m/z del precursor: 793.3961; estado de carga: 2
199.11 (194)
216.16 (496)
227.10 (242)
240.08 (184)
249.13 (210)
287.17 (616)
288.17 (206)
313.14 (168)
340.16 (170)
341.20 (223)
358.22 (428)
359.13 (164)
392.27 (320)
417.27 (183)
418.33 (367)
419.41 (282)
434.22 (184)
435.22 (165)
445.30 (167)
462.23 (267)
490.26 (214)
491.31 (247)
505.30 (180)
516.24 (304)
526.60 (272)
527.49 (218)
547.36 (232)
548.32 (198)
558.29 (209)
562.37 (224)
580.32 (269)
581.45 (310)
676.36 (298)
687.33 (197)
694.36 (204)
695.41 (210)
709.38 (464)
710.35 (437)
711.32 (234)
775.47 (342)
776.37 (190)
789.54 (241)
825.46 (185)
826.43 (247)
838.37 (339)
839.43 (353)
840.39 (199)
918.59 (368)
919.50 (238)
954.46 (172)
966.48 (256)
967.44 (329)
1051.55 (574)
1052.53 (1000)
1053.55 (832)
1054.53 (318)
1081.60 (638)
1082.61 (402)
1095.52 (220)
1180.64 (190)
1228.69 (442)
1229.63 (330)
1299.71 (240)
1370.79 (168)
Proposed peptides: {"TNAAFYELNAVTSGK": "99%"}
Modifications: none
Formula: C70H108N18O24
Calculated monoisotopic mass: 1584.7784 Da
Intensity explained: 35%
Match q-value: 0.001
Stretches of unproven order: T1-N2, T12-K15
Peaks accounted for:
| m/z | ion |
|---|---|
| 392.27 | y4 |
| 491.31 | y5 +V |
| 562.37 | y6 +A |
| 676.36 | y7 +N |
| 789.54 | y8 +L |
| 918.59 | y9 +E |
| 1081.60 | y10 +Y |
| 1228.69 | y11 +F |
| 1299.71 | y12 +A |
| 1370.79 | y13 +A |
| 216.16 | b2 +TN |
| 287.17 | b3 +A |
| 358.22 | b4 +A |
| 505.30 | b5 +F |
| 1095.52 | b10 |
| 199.11 | b2-NH3 |
| 340.16 | b4-H2O |
| 341.20 | b4-NH3 |
| 919.50 | y9 iso1 |
| 1082.61 | y10 iso1 |
| 1229.63 | y11 iso1 |

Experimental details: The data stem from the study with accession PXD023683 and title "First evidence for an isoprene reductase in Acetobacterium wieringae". Conditions of this sample: organism: enrichment culture (Acetobacterium wieringae and Comamonas sp.); material: cells; medium: H2/bicarbonate minimal medium; treatment: no isoprene; time: 10 days. The protease used was trypsin. Spectra from Orbitrap Fusion Lumos, fragmentation method HCD. Fragment tolerance: 0.5 m/z.